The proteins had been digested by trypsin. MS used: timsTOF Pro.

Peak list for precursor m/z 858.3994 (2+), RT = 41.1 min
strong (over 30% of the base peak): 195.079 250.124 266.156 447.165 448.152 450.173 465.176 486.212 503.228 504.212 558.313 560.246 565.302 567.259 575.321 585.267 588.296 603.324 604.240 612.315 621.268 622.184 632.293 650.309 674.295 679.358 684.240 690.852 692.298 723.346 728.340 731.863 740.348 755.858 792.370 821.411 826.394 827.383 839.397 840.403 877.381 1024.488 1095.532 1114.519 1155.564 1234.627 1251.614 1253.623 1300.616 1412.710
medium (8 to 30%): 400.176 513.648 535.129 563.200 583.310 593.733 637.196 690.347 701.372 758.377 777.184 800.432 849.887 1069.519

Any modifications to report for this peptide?
Yes, this peptide has propionamide on C2 and oxidation on M14.

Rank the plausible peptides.
EC[+71.0371]ISVHVGQAGVQM[+15.9949]GN
Certainty: 99%

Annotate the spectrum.
692.298 -> y7; 465.176 -> y4; 1095.532 -> b10; 1251.614 -> b12; 1024.488 -> b9; 740.348 -> b6; 621.268 -> y6; 792.370 -> b15^2; 826.394 -> p-CH4SO^2; 504.212 -> b4; 447.165 -> y4-H2O; 604.240 -> y6-NH3; 585.267 -> b5-H2O; 821.411 -> b7-H2O; 650.309 -> y13^2; 840.403 -> b7 13C; 1412.710 -> y14; 839.397 -> b7; 877.381 -> y9; 448.152 -> y4-NH3; 849.887 -> p-NH3^2; 690.347 -> b13^2

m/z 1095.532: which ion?
The peak at m/z 1095.532 comes from b10, that is, the first 10 residues (ECISVHVGQA), charge 1+.

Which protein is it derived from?
Tubulin alpha-4A chain (TUBA4A, P68366), residues 3 to 18.

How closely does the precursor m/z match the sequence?
Error in ppm: +4.4 (calculated m/z 858.3956).